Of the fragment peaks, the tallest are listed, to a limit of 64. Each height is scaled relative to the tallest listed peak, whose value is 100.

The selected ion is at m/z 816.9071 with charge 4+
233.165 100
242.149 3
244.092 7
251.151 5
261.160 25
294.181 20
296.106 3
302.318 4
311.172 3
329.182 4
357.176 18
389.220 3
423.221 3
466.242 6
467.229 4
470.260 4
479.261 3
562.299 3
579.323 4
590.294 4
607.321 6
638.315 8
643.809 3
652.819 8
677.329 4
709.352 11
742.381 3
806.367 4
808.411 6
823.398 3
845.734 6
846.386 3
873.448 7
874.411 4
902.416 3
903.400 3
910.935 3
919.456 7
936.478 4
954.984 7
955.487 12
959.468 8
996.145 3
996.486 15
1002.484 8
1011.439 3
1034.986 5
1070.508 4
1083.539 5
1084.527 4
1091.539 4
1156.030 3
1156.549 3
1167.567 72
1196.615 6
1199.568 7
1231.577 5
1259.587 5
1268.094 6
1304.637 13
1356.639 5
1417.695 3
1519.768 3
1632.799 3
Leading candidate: FLQDLIHSELC(+57.02)YINTLHPDFVASQEFK, 99%
Molecular formula: C150H222N36O44S | Calculated monoisotopic mass: 3263.5961 Da | Share of listed intensity explained: 80% | Protein: Dynamin GTPase (QR46_4229, A0A132NNZ5) | Residues: 493-519 | Organism: Giardia duodenalis | Measured neutral mass: 3263.599 Da | Residues whose order the peaks leave open: F1-L2, D4-I6, S8-E9, N14-T15, S23-Q24, F26-K27
Annotated peaks: 233.165 a2, 242.149 internal LQ, 244.092 internal QD, 251.151 internal IH, 261.160 b2, 294.181 y2, 311.172 internal INT-H2O, 329.182 internal INT, 357.176 internal LQD, 389.220 b3, 423.221 y3, 466.242 internal NTLH, 470.260 internal LQDL, 479.261 internal DLIH, 590.294 b10-NH3(2+), 638.315 y5, 643.809 y11-H2O(2+), 652.819 y11(2+), 709.352 y6, 808.411 y7, 845.734 y21(3+), 873.448 y15(2+), 936.478 b8-H2O, 954.984 y16(2+), 955.487 y8, 959.468 y24(3+), 1034.986 y17(2+), 1070.508 y9, 1083.539 b9, 1091.539 y18(2+), 1167.567 y10, 1196.615 b10, 1199.568 y20(2+), 1259.587 y21-NH3(2+), 1268.094 y21(2+), 1304.637 y11, 1356.639 b11, 1417.695 y12, 1632.799 b13

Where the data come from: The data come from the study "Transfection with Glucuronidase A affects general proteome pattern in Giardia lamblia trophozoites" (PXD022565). Species: Giardia duodenalis assemblage B. For digestion, trypsin was used. Acquisition: HCD on Q Exactive HF.